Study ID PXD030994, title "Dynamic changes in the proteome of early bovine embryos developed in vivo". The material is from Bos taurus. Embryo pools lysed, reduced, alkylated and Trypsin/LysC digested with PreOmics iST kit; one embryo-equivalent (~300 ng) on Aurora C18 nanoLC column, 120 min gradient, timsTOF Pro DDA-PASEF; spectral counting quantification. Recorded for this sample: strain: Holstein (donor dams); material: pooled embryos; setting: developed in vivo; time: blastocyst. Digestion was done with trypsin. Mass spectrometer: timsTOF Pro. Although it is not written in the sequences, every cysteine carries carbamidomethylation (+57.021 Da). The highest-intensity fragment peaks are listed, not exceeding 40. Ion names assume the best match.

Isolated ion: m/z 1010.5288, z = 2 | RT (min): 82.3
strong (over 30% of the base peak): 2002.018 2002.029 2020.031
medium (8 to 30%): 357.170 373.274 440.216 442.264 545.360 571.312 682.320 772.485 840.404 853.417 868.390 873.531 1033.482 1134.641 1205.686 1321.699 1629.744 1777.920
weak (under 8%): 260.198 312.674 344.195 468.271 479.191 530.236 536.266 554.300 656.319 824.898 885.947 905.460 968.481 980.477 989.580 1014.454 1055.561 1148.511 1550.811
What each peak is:
260.198,y(2)
373.274,y(3)
545.360,y(5)
772.485,y(7)
873.531,y(8)
1134.641,y(10)
1205.686,y(11)
1550.811,y(14)
1777.920,y(16)
357.170,b(3)
571.312,b(5)
1033.482,b(9)
868.390,b(8)-H2O
1629.744,b(15)-H2O
2020.031,precursor
Top hit: IENLTEDAFNTQVTALIK (99%)
PTMs: none; Calculated monoisotopic mass: 2019.0524 Da; Precursor mass error: -4.6 ppm; Matched intensity: 52%; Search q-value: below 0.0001; From protein: Nardilysin (NRDC, A0A3Q1LY70); Residues: 1086-1103; Protein's organism: Bos taurus; Stretches of unproven order: I1-E2, E6-D7, Q12-V13, T14-A15, I17-K18